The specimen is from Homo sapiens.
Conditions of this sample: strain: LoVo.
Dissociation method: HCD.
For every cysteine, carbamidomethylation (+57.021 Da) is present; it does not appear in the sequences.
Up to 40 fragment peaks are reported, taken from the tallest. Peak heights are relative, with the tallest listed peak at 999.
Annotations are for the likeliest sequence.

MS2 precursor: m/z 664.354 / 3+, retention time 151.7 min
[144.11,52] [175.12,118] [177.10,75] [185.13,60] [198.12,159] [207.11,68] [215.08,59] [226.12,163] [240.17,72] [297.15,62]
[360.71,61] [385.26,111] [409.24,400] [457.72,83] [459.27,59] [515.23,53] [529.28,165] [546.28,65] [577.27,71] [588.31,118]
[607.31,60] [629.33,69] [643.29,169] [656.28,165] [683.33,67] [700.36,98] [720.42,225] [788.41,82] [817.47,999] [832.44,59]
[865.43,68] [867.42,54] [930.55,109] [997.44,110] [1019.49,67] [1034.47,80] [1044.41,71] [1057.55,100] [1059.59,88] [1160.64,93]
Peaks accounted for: 175.12 [y1] | 385.26 [y3] | 720.42 [y6] | 360.71 [y6++] | 817.47 [y7] | 409.24 [y7++] | 930.55 [y8] | 1059.59 [y9] | 1160.64 [y10] | 607.31 [y17+++] | 629.33 [b6] | 700.36 [b7] | 226.12 [b2-NH3] | 297.15 [b3-NH3] | 683.33 [b7-NH3] | 457.72 [b9-H2O++] | 144.11 [a1] | 185.13 [int. IA]
Ranking:
- (carb)-KAASDIAMTELPPTHPIR (very strong, 99%)
Calculated monoisotopic mass: 1990.0306 Da
Bonds covered: 10 of 17
Protein's organism: Homo sapiens
Observed mass: 1990.040 Da
Residues whose order the peaks leave open: A2-I6, P13-H15, P16-I17